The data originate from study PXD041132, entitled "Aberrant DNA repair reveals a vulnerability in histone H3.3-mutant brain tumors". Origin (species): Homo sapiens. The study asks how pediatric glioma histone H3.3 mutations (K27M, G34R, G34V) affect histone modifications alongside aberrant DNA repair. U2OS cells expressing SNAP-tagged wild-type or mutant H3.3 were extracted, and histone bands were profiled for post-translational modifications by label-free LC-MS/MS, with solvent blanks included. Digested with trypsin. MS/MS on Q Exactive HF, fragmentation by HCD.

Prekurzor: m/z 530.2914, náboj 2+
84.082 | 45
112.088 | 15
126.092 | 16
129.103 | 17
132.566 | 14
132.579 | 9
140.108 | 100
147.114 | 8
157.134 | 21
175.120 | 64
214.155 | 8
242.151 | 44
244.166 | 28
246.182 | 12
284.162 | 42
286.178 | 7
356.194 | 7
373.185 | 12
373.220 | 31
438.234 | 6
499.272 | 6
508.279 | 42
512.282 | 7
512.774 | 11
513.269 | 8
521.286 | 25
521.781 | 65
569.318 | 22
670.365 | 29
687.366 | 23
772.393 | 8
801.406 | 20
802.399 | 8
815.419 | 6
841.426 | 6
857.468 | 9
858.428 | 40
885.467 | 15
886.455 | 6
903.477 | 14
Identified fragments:
| m/z | ion |
|---|---|
| 521.781 | precursor-NH3++ |
| 175.120 | y(1) |
| 242.151 | b(2) |
| 858.428 | y(8)-NH3 |
| 373.220 | y(3) |
| 670.365 | y(6)-NH3 |
| 521.286 | precursor-H2O++ |
| 687.366 | b(6) |
| 569.318 | y(5)-NH3 |
| 157.134 | a(1) |
| 801.406 | y(7)-NH3 |
| 112.088 | Imm-R-NH3 |
| 885.467 | b(8) |
| 857.468 | a(8) |
| 214.155 | a(2) |
| 356.194 | y(3)-NH3 |
| 438.234 | y(8)++ |
Peptide call: K[Propionyl]GMTGRPTR
Chance of being right: 90%
Molecular formula: C43H78N16O13S
Share of listed intensity explained: 51%
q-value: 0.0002
Precursor neutral mass: 1058.568 Da